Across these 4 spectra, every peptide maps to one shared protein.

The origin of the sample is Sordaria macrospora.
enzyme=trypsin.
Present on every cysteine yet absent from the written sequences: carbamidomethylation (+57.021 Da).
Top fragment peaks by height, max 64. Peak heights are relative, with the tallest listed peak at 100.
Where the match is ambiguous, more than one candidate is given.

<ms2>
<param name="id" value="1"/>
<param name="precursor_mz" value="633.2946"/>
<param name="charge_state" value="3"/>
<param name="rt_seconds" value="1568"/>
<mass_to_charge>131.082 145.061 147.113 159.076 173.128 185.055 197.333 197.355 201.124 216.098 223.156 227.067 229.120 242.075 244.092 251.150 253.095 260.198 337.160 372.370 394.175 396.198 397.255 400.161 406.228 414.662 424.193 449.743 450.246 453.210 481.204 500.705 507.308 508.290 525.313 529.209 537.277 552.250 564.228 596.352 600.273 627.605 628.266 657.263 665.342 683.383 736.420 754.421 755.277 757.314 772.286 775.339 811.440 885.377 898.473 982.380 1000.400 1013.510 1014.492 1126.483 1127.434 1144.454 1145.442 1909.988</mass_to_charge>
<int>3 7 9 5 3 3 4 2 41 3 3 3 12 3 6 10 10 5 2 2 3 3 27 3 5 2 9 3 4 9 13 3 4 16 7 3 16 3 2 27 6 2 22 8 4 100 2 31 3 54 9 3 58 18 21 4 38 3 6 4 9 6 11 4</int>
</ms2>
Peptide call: DLDHFEQDSGASAQHLK
Chance of being right: 99%
Interpreted peaks:
131.082  int AS-CO
145.061  int SG
147.113  y1
159.076  int AS
201.124  a2
216.098  int SGA
223.156  int HL-CO
229.120  b2
244.092  int QD
251.150  int HL
253.095  int DH
260.198  y2
337.160  int AQH
397.255  y3
400.161  int DHF
406.228  y8^2
424.193  int SAQH
449.743  y9^2
450.246  int AQHL
453.210  a4
481.204  b4
500.705  b8^2
508.290  y4-NH3
525.313  y4
596.352  y5
628.266  b5
683.383  y6
736.420  y7-H2O
754.421  y7
757.314  b6
811.440  y8
885.377  b7
898.473  y9
982.380  b8-H2O
1000.400  b8
1013.510  y10
1127.434  b10-NH3
1144.454  b10

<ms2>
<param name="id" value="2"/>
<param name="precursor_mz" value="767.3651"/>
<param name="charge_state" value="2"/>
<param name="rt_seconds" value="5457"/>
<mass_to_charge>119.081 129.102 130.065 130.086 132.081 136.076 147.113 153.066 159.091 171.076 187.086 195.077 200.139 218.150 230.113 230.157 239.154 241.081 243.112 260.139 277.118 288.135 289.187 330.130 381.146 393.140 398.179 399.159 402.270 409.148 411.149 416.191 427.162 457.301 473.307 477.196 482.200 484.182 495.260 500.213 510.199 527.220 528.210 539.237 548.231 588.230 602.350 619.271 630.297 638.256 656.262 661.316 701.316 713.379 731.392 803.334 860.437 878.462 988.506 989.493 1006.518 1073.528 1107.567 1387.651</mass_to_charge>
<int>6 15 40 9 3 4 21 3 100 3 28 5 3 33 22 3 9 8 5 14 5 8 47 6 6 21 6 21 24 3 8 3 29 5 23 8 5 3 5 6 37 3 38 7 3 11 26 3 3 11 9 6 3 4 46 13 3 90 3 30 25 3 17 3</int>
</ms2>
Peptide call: (-17.03)-QEWTQFEEALAAK
Chance of being right: 99%
Interpreted peaks:
129.102  y1-H2O
130.086  y1-NH3
147.113  y1
159.091  imm(W)
200.139  y2-H2O
218.150  y2
230.113  int TQ
241.081  b2
260.139  int WT-CO
277.118  int FE
288.135  int WT
289.187  y3
330.130  int EEA
398.179  int WTQ-H2O
402.270  y4
409.148  b3-H2O
416.191  int WTQ
427.162  b3
473.307  y5
477.196  int FEEA
500.213  a4
510.199  b4-H2O
528.210  b4
602.350  y6
638.256  b5-H2O
656.262  b5
713.379  y7-H2O
731.392  y7
803.334  b6
878.462  y8
988.506  y9-H2O
989.493  y9-NH3
1006.518  y9
1107.567  y10

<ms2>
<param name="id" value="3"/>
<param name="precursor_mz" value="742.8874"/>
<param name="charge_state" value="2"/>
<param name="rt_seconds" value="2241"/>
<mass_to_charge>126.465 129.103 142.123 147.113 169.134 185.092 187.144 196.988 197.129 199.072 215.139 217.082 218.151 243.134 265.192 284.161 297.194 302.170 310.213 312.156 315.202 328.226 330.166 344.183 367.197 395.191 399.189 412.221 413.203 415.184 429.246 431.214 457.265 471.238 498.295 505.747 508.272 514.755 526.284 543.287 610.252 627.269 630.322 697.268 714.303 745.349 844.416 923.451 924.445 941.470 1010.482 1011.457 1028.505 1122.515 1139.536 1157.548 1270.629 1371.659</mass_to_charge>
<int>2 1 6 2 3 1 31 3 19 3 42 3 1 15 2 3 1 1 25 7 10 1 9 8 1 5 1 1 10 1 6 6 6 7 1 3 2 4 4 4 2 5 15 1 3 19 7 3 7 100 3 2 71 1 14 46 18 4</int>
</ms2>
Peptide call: ITIESPVDSNNPAK
Chance of being right: 90%
Interpreted peaks:
129.103  y1-H2O
147.113  y1
185.092  int SP
187.144  a2
197.129  b2-H2O
199.072  int ES-H2O
215.139  b2
217.082  int ES
218.151  y2
243.134  int IE
284.161  int SPV
297.194  y3-H2O
310.213  b3-H2O
312.156  int PVD
315.202  y3
328.226  b3
330.166  int IES
344.183  int TIE
399.189  int SPVD
412.221  y4-NH3
413.203  int ESPV
429.246  y4
431.214  int TIES
457.265  b4
471.238  y9^2
505.747  y10-H2O^2
514.755  y10^2
526.284  b5-H2O
543.287  y5
630.322  y6
745.349  y7
844.416  y8
923.451  y9-H2O
924.445  y9-NH3
941.470  y9
1028.505  y10
1139.536  y11-H2O
1157.548  y11
1270.629  y12

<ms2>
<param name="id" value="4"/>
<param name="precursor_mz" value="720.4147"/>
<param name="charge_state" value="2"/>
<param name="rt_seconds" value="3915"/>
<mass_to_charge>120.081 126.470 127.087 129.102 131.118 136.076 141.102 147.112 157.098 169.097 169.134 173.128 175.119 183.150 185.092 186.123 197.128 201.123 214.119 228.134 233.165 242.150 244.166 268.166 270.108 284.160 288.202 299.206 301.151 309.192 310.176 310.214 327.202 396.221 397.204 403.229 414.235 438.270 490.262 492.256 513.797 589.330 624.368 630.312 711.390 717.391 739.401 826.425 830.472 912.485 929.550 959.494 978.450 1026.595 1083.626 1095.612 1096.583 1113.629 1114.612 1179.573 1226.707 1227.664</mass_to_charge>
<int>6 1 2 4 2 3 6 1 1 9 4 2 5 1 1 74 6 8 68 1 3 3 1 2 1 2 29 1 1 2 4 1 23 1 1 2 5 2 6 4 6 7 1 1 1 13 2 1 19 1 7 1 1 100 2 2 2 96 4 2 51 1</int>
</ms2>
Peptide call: NVISPVLQVSDLR
Chance of being right: 99%
Interpreted peaks:
157.098  int SP-CO
169.134  int PV-CO
173.128  int IS-CO
175.119  y1
185.092  int SP
186.123  a2
197.128  int PV
201.123  int IS
214.119  b2
228.134  int QV
242.150  int LQ
284.160  int SPV
288.202  y2
299.206  a3
309.192  b3-H2O
310.176  b3-NH3
310.214  int PVL
327.202  b3
396.221  b4-H2O
397.204  b4-NH3
403.229  y3
414.235  b4
438.270  int PVLQ
490.262  y4
513.797  y9^2
589.330  y5
624.368  int PVLQVS
717.391  y6
830.472  y7
929.550  y8
1026.595  y9
1095.612  y10-H2O
1113.629  y10
1226.707  y11

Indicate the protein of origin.
SLY1 protein (SMACR_07829, A0A8S8ZNL5).

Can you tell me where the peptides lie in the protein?
NVISPVLQVSDLR (63-75), ITIESPVDSNNPAK (300-313), DLDHFEQDSGASAQHLK (366-382), QEWTQFEEALAAK (468-480).

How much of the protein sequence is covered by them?
A total of 57 of 709 residues (8%).